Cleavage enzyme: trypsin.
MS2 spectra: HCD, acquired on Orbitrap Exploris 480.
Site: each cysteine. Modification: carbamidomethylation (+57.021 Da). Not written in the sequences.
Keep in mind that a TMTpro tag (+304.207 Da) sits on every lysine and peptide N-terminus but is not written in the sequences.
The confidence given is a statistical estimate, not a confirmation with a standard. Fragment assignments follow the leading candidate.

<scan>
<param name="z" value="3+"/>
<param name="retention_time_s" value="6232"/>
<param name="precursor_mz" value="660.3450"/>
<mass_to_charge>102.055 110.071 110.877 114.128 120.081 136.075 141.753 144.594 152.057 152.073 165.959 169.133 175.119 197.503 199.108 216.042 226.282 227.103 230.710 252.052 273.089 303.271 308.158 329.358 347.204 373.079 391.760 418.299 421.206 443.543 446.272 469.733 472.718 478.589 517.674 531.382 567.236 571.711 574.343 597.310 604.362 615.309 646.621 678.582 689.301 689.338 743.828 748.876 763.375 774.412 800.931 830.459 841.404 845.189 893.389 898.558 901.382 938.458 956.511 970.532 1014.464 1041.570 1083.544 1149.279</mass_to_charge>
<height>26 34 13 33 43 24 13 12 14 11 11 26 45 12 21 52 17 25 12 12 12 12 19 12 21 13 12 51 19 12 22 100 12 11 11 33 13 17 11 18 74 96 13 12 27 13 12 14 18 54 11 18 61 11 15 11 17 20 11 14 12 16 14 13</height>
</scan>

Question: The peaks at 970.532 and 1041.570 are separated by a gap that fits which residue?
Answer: The two peaks differ by 71.038; this matches alanine (A), residue mass 71.037.

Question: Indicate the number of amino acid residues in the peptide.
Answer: Length: 14 residues.

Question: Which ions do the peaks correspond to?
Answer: y1 +R at 175.119, y5 at 615.309, y5++ at 308.158, y7 +PE at 841.404, y7++ at 421.206, y8 +P at 938.458, y8++ at 469.733, b1 +L at 418.299, b2 +L at 531.382, b3 +Y(ph) at 774.412, b5 +PV at 970.532, b6 +A at 1041.570, imm(E) at 102.055, imm(Y) at 136.075, imm(Y(ph)) at 216.042

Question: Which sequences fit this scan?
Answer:
  LLY(ph)PVAPPEPVEDR [99%]

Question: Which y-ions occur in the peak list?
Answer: y1, y5, y7 and y8.